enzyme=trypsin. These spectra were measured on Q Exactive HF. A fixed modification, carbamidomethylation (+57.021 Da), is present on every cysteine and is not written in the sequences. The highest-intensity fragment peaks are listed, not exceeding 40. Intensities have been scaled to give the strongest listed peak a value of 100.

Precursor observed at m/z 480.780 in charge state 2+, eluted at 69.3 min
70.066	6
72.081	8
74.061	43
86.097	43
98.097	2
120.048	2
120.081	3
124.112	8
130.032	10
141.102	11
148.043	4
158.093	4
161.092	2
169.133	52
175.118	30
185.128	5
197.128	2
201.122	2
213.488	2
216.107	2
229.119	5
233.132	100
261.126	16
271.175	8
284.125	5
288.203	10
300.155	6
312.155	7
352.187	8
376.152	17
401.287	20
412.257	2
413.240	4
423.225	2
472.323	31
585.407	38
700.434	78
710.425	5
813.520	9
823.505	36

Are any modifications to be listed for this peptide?
Modified: yes (oxidation on M1).

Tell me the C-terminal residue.
The residue is arginine (R).

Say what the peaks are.
mz,ion
175.118,y1 +R
288.203,y2 +L
401.287,y3 +L
472.323,y4 +A
585.407,y5 +L
700.434,y6 +D
813.520,y7 +I
261.126,b2 +M(ox)I
376.152,b3 +D
158.093,y1-NH3
271.175,y2-NH3
197.128,b2-CH4SO
312.155,b3-CH4SO
120.048,a1
233.132,a2
185.128,internal LA
201.122,internal ID-CO
229.119,internal ID
300.155,internal DLA
413.240,internal IDLA
86.097,Imm-L/I

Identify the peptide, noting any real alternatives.
  M(ox)IDLALLR - 0.99

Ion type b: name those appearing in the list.
b2 and b3.

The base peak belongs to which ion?
m/z 233.132 is labelled a2, which refers to the first 2 residues (MI), charge 1+, minus CO.